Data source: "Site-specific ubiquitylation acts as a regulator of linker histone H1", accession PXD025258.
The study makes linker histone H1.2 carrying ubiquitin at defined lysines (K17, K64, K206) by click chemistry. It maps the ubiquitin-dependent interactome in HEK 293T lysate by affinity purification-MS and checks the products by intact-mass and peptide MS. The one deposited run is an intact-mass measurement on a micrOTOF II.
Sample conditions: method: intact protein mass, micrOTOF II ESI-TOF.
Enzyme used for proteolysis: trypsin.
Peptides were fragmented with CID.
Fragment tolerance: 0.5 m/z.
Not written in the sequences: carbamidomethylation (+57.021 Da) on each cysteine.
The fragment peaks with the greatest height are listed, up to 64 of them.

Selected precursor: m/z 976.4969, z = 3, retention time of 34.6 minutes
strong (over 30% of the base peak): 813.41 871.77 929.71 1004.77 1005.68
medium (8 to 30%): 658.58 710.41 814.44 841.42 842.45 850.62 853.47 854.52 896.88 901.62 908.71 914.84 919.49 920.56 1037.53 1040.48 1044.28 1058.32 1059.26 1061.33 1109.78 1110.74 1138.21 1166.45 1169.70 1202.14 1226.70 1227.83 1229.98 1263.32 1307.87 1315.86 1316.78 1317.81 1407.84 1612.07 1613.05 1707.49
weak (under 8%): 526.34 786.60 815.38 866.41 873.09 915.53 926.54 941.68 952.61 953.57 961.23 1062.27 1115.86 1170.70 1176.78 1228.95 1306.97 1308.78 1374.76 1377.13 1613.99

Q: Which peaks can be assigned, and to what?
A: 813.41 = y6, 926.54 = y7, 1040.48 = y8, 1169.70 = y9, 1226.70 = y10, 1044.28 = y17++, 1109.78 = y18++, 1166.45 = y19++, 1306.97 = y22++, 871.77 = y22+++, 914.84 = y23+++, 526.34 = b5, 710.41 = b7, 841.42 = b8, 1407.84 = b13, 1058.32 = b19++, 1377.13 = b24++, 952.61 = b9-NH3, 842.45 = b15-H2O++, 941.68 = a9, 814.44 = y6 M+1, 1170.70 = y9 M+1

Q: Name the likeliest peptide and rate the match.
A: ADEPLAIMKPEIVFFGENLPEQFHR
Probability: 99%
Close rivals: nothing close

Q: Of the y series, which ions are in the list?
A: y6, y7, y8, y9, y10, y17, y18, y19, y22 and y23.

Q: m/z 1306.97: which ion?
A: At m/z 1306.97: y22++, corresponding to the last 22 residues (PLAIMKPEIVFFGENLPEQFHR), charge 2+.